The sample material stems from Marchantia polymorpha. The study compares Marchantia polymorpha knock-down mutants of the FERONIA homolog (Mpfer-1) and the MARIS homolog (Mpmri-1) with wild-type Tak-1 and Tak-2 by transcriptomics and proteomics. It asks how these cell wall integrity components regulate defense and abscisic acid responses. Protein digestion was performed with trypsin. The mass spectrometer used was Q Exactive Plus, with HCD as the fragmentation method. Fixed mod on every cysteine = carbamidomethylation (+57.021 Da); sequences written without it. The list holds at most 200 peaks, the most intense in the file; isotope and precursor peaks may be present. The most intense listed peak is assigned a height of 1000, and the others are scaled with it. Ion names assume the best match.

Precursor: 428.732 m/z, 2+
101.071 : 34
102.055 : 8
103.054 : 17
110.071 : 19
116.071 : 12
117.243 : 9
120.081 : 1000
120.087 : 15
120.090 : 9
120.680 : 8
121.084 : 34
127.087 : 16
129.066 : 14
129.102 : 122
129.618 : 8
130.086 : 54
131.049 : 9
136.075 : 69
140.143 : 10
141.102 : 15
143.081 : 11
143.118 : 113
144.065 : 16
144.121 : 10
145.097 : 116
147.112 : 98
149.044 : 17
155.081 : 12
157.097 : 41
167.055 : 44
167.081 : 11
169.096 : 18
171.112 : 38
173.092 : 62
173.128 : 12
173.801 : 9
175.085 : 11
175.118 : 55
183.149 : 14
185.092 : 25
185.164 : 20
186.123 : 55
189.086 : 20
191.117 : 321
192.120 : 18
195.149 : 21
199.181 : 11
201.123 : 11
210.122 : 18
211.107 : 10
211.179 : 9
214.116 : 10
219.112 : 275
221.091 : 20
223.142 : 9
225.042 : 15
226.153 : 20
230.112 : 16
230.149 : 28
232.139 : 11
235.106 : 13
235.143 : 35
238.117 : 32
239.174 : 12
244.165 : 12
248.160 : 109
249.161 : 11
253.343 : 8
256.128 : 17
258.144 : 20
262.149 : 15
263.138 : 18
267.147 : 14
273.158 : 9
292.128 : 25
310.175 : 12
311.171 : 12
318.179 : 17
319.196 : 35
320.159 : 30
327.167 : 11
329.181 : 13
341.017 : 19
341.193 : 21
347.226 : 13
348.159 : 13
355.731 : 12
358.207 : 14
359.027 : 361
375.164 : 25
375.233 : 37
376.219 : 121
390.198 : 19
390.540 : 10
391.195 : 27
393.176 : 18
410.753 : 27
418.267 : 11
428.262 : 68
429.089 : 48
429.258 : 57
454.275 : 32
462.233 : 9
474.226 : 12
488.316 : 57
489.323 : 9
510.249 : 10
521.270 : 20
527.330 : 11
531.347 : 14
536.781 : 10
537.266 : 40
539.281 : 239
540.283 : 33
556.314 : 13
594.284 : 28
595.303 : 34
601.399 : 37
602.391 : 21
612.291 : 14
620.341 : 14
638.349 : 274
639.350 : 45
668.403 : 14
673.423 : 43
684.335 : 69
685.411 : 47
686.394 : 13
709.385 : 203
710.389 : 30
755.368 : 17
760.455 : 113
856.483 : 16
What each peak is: y1 147.112, y2 248.160, y3 319.196, y4 376.219, y5 539.281, y6 638.349, y7 709.385, b2 219.112, b3 318.179, y1-H2O 129.102, y1-NH3 130.086, y2-H2O 230.149, y4-H2O 358.207, y5-H2O 521.270, y6-H2O 620.341, a2 191.117, int. GA-CO 101.071, int. GA 129.066, int. AV-CO 143.118, int. AT-CO 145.097, int. AT-H2O 155.081, int. AV 171.112, int. AT 173.092, int. YG 221.091, int. GAT 230.112, int. VY-CO 235.143, int. VY 263.138, int. YGA 292.128, int. VYG 320.159, int. AVYG 391.195, int. YGAT 393.176, imm(F) 120.081, imm(Y) 136.075, int. AV-CO isotope 144.121, a2 isotope 192.120, y2 isotope 249.161, y5 isotope 540.283, y6 isotope 639.350, y7 isotope 710.389
Assignment: FAVYGATK (99%)
Mods: none
Theoretical neutral mass: 855.4491 Da
Bonds covered: 7 of 7
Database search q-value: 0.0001
Observed mass: 855.449 Da